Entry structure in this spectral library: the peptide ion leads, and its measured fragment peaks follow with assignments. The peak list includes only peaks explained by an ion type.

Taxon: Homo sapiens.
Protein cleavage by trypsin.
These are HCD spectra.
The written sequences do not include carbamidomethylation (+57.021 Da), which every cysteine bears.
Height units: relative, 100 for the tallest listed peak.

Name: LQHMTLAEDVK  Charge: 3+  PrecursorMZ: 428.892
129.103	85	y1-H2O
130.087	38	y1-NH3
147.114	67	y1
246.183	100	y2
316.116	54	int(AED)
361.211	25	y3
379.212	72	b3
472.241	23	y4-H2O
490.256	31	y4
510.250	25	b4
561.296	91	y5
593.289	21	b5-H2O
611.300	39	b5
775.428	32	y7
Chance of being right: 0.99